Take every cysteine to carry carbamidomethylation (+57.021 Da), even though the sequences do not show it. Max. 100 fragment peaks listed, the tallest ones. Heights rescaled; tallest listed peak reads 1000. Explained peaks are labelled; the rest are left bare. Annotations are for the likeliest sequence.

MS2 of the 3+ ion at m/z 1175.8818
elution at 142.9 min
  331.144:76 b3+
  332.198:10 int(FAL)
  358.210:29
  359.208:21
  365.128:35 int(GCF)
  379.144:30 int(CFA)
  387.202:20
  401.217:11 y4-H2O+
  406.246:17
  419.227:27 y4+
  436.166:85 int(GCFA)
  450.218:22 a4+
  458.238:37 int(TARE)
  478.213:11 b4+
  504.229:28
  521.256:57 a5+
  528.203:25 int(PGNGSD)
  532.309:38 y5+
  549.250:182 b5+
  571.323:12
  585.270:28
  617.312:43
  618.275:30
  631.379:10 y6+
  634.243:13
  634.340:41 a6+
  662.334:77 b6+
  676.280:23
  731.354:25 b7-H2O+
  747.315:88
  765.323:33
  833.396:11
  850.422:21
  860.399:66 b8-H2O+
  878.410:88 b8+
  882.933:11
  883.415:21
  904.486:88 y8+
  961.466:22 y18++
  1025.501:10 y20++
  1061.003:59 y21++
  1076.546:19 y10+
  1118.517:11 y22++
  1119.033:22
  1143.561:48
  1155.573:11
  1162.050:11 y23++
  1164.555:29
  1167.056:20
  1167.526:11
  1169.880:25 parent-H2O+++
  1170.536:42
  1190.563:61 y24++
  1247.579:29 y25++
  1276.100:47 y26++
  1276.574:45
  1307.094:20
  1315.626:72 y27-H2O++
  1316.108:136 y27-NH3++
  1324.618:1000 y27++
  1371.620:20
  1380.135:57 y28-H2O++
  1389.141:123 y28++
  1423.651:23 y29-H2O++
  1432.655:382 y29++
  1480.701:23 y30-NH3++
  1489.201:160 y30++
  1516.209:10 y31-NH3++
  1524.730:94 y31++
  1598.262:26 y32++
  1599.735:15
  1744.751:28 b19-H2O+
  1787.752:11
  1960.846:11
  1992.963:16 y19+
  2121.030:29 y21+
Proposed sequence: IGCFALSEPGNGSDAGAASTTAREEGDSWVLNGTK
Estimated probability: 0.99
Modifications: only the fixed ones
Elemental formula: C147H229N43O56S
Calculated monoisotopic mass: 3524.6114 Da
Matched intensity: 82%
Backbone bonds with an ion: 20 of 34
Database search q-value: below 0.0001
Protein: Short-chain specific acyl-CoA dehydrogenase, mitochondrial (Acads, Q07417)
Position in protein: 149-183
Taxon: Mus musculus
Observed mass: 3524.624 Da
Residues whose order the peaks leave open: I1-C3, A18-E25, G26-D27, S28-W29, N32-K35

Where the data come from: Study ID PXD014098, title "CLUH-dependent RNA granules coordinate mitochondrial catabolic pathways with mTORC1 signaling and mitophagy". This one is from Mus musculus. The study asks how the mRNA-binding protein CLUH organises mitochondrial metabolism in liver cells in response to nutrients. Label-free proteomics compared primary hepatocytes from liver-specific Cluh knockout mice and wild-type littermates, under basal glucose-rich medium and after 2 h of HBSS starvation. Sample details: material: primary hepatocytes; genotype: liver-specific Cluh knockout. Protease: trypsin. Note that the data were acquired on Q Exactive with HCD fragmentation.